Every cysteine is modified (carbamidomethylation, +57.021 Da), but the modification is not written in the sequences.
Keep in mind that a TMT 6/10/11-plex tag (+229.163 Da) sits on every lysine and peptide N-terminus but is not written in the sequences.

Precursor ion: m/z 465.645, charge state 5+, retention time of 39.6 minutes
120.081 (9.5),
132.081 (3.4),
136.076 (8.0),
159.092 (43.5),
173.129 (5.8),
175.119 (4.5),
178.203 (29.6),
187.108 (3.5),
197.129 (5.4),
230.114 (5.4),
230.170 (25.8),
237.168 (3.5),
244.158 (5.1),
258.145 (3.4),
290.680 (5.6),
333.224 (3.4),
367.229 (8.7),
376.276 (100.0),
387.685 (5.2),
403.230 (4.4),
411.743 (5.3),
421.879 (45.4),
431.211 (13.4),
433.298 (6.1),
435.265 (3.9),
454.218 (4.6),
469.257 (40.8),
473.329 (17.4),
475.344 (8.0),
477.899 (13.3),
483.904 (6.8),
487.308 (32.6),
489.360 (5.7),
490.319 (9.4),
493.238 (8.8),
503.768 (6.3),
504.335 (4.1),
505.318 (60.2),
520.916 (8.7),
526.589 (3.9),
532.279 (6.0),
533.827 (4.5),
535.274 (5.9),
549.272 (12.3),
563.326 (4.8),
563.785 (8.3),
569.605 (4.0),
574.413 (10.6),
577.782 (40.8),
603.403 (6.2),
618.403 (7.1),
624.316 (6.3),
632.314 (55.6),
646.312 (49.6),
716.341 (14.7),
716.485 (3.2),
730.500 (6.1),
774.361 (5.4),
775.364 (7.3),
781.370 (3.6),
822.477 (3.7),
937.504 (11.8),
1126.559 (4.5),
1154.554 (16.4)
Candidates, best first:
* RGHIEDCGHWTQIEK: 99%
Modifications: only the fixed ones; Explained intensity: 57%; Cleavages seen: 10 of 14; From protein: Bifunctional epoxide hydrolase 2 (Ephx2, P34914); Residues: 515-529; Species: Mus musculus; Measured neutral mass: 2323.189 Da; Order not shown by the fragments: R1-H3, I4-E5, T11-Q12
Fragment annotation: 159.09 = immonium W, 230.11 = internal TQ, 230.17 = cleaved tag, 244.16 = y2-H2O++, 290.68 = b3++, 376.28 = y1, 403.23 = b5-NH3++, 411.74 = b5++, 431.21 = b9+++, 469.26 = b6++, 487.31 = y2-H2O, 493.24 = b10+++, 505.32 = y2, 549.27 = b7++, 563.33 = b3-NH3, 569.61 = b12+++, 577.78 = b8++, 618.40 = y3, 646.31 = b9++, 781.37 = b11-NH3++, 822.48 = b5, 937.50 = b6, 1126.56 = a8, 1154.55 = b8

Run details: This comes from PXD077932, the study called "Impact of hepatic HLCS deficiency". This one is from Mus musculus. Conditions of this sample: run type: fraction series; material: liver; genotype: Hlcs floxed; time: 24 h fasted; tmt mix: eGFP-injected control and iCre-injected Hlcs liver knockout; fraction: 13. Digest: trypsin. Setup: Orbitrap Fusion Lumos, HCD.